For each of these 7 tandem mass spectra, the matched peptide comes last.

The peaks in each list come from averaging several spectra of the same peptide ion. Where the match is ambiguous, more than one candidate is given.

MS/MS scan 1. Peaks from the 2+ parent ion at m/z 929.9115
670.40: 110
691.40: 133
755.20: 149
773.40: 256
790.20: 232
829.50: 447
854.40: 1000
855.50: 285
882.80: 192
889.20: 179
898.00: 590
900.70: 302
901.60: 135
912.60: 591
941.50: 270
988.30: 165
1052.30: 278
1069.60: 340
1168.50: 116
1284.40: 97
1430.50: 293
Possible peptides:
* SNAGVM(ox)DVQSPSTM(ox)STSK (prob. 90%)
Stretches of unproven order: S1-N2, A3-V5, M6-D7, P11-S12, T13-K18
Fragment matches:
ion	m/z
y(8)	854.40
y(16)++	829.50
y(10)	1069.60
y(13)	1430.50
y(8) isotope	855.50
y(9)	941.50
b(8)-NH3	773.40
b(8)	790.20
b(10)-NH3	988.30
b(7)	691.40
y(11)	1168.50
y(6)	670.40

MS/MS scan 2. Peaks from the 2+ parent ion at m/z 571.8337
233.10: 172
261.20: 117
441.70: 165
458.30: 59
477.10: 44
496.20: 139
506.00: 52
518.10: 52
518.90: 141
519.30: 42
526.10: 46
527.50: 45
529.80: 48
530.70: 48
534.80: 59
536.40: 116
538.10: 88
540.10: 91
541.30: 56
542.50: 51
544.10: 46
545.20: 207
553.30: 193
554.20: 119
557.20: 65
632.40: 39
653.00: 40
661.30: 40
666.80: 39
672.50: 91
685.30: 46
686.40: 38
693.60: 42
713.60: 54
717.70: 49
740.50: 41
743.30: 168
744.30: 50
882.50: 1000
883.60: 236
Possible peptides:
* M(ox)LPLVDAVLR (prob. 90%)
Stretches of unproven order: M1-L2, P3-L4, V5-D6, A7-R10
Fragment matches:
ion	m/z
y(8)	882.50
y(8) isotope	883.60
a(2)	233.10
y(8)++	441.70
b(2)	261.20
y(6)	672.50
y(4)	458.30
b(6)	685.30

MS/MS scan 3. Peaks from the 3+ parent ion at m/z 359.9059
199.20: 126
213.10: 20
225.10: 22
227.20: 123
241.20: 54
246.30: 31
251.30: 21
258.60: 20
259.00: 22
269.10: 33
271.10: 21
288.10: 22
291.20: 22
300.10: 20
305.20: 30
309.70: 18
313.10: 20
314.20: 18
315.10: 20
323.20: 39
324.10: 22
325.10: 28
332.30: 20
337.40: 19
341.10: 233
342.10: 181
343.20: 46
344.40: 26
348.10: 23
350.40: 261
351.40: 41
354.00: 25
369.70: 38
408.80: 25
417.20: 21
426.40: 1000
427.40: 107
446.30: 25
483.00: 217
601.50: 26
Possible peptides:
* LLLHELLVK (prob. 95%)
Stretches of unproven order: L3-H4, E5-L7, V8-K9
Fragment matches:
ion	m/z
y(7)++	426.40
y(8)++	483.00
a(2)	199.20
b(2)	227.20
y(2)	246.30
y(5)	601.50

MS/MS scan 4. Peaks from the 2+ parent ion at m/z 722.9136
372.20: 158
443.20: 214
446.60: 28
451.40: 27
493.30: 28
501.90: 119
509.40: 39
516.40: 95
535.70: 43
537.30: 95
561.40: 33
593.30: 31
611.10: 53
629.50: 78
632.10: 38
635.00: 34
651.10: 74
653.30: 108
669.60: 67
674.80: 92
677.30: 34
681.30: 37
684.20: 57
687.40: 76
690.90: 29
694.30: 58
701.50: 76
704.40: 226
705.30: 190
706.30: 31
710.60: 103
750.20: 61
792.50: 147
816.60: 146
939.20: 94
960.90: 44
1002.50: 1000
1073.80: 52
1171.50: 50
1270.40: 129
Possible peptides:
* Q(pyro)LFAPIYLELVR (prob. 99%)
Stretches of unproven order: Q1-L2, P5-I6, E9-L10, V11-R12
Fragment matches:
ion	m/z
y(8)	1002.50
b(4)	443.20
b(3)	372.20
y(6)	792.50
b(7)	816.60
y(8)++	501.90
b(6)	653.30
y(9)++	537.30
y(4)	516.40
y(5)	629.50
y(10)++	611.10
y(9)	1073.80
b(10)	1171.50

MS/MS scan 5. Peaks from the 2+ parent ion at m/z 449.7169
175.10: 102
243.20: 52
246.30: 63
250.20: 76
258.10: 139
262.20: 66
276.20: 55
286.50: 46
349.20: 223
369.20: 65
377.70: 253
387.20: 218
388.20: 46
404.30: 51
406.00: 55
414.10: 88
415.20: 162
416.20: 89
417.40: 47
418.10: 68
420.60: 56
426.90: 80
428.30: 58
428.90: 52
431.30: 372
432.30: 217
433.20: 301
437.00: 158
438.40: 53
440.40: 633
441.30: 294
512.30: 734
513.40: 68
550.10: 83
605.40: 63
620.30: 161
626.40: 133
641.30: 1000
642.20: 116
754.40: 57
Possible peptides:
* SGIEYSSR (prob. 99%)
Stretches of unproven order: S1-G2
Fragment matches:
ion	m/z
y(5)	641.30
y(4)	512.30
p-H2O++	440.40
y(6)++	377.70
y(3)	349.20
b(4)	387.20
b(3)	258.10
y(5) isotope	642.20
y(1)	175.10
y(4) isotope	513.40
y(2)	262.20
b(4)-H2O	369.20
y(6)	754.40
b(4) isotope	388.20

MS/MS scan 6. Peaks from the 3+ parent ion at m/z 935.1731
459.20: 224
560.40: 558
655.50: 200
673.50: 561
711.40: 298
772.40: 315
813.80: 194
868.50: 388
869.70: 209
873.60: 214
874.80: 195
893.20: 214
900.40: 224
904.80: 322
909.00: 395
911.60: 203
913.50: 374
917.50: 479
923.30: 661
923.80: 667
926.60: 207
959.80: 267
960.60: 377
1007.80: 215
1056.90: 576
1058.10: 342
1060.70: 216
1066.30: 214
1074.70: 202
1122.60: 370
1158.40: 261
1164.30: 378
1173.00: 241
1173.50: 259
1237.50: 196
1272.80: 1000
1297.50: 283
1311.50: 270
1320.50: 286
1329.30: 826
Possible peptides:
* LDQQAQALSTQISASTSLSTVLTQALK (prob. 90%)
Stretches of unproven order: L1-Q6, A7-L8, S9-L18, T20-V21
Fragment matches:
ion	m/z
b(25)++	1272.80
b(26)++	1329.30
y(6)	673.50
y(5)	560.40
b(8)	868.50
b(23)-H2O++	1164.30
y(9)	960.60
b(18)-H2O++	913.50
b(22)++	1122.60
b(26)-H2O++	1320.50
y(19)-H2O++	959.80
b(23)++	1173.50
y(4)	459.20
y(21)++	1060.70
b(20)-H2O++	1007.80
y(8)	873.60
b(21)++	1066.30
y(6)-H2O	655.50
b(24)++	1237.50

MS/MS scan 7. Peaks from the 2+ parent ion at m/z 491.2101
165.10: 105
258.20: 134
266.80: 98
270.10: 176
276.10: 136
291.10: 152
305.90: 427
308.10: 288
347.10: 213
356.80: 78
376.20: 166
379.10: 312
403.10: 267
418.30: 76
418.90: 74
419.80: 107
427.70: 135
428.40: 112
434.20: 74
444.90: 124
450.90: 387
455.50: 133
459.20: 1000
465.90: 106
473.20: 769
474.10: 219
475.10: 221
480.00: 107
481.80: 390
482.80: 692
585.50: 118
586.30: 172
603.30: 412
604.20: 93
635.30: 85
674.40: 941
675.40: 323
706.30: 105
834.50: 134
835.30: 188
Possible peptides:
* M(ox)C(cam)AQQAEK (prob. 99%)
Stretches of unproven order: none
Fragment matches:
ion	m/z
y(6)	674.40
y(5)	603.30
p-H2O++	481.80
y(6) isotope	675.40
b(3)	379.10
b(2)	308.10
y(4)	475.10
y(3)	347.10
b(7)	835.30
y(5)-NH3	586.30
y(2)	276.10
y(2)-H2O	258.20
y(7)	834.50
b(6)	706.30
y(5) isotope	604.20
b(5)	635.30

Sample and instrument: Species: Schizosaccharomyces pombe. Ions fragmented via CID. Fragment m/z values are accurate only to about 0.5.